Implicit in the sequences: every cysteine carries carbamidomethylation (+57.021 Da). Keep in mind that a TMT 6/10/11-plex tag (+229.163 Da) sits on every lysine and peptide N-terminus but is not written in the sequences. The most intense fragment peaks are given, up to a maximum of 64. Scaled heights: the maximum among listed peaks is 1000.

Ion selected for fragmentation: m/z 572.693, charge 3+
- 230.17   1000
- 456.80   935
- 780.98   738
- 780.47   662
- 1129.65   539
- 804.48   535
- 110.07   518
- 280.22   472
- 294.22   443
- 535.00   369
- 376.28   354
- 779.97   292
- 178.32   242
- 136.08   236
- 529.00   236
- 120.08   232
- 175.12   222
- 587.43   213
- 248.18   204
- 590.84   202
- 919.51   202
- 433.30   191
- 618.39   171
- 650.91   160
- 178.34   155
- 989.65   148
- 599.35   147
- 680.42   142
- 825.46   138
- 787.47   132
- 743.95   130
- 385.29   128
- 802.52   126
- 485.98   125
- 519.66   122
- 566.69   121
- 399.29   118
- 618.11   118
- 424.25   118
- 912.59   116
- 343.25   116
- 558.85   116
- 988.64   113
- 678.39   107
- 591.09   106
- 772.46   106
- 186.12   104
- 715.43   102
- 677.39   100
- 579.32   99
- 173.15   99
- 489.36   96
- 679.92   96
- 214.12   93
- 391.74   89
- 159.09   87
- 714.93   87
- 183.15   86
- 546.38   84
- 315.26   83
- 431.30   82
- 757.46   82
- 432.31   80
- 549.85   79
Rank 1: KPIDWKEL
Est. probability: 0.95
Modifications: only the fixed ones
Molecular formula: C73[13C]12H137N14[15N]3O19
Explained intensity: 32%
Backbone bonds with an ion: 3 of 7
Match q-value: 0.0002
Protein: Uracil-DNA glycosylase (UNG, P13051)
Position in protein: 306-313
Protein's organism: Homo sapiens
Residues whose order the peaks leave open: P2-I3, W5-L8
Peak annotations: 804.48 y4, 919.51 y5, 1129.65 y7, 587.43 b1, 294.22 b1++, 399.29 b3++, 912.59 b4, 456.80 b4++, 566.69 precursor-H2O+++, 772.46 int IDWK, 159.09 immonium W, 230.17 cleaved tag

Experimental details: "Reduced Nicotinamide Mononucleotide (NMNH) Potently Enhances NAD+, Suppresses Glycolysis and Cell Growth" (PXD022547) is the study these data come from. The specimen is from Homo sapiens. The sample: material: cultured cells. The protease used was trypsin. The measurements used Orbitrap Fusion Lumos as the mass spectrometer and HCD for fragmentation.